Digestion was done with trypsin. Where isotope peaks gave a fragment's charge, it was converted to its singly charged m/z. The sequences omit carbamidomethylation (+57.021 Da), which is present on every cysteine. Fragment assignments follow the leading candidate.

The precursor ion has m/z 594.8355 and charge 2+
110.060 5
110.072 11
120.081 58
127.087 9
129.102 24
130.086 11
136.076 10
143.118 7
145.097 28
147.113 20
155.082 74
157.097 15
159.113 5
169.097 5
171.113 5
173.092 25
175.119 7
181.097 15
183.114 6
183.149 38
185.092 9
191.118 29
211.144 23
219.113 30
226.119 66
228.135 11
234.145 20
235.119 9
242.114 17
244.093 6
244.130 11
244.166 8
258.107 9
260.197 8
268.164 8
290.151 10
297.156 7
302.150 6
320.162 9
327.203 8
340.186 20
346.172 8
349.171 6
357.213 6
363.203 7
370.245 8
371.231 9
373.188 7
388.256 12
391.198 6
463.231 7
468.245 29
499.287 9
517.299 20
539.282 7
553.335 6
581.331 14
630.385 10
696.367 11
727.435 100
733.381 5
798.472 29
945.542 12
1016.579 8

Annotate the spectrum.
147.113 (y1), 260.197 (y2), 388.256 (y3), 517.299 (y4), 630.385 (y5), 727.435 (y6), 798.472 (y7), 945.542 (y8), 1016.579 (y9), 173.092 (b2), 244.130 (b3), 391.198 (b4), 129.102 (y1-H2O), 130.086 (y1-NH3), 370.245 (y3-H2O), 371.231 (y3-NH3), 499.287 (y4-H2O), 155.082 (b2-H2O), 226.119 (b3-H2O), 373.188 (b4-H2O), 145.097 (a2), 363.203 (a4), 169.097 (internal AP), 183.149 (internal PI-CO), 191.118 (internal AF-CO), 211.144 (internal PI), 219.113 (internal AF), 258.107 (internal EQ), 290.151 (internal AFA), 302.150 (internal TAF-H2O), 320.162 (internal TAF), 340.186 (internal PIE), 468.245 (internal PIEQ), 581.331 (internal PIEQL), 120.081 (immonium F)

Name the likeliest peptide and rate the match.
1) ATAFAPIEQLK (99%)

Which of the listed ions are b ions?
b2, b3 and b4.

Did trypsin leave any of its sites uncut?
The peptide contains none.

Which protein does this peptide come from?
Conserved oligomeric Golgi complex subunit 3 (LOC118271542, A0A9R0F0V1, Spodoptera frugiperda), residues 715 to 725 (not unique: other genes encoding it, 1).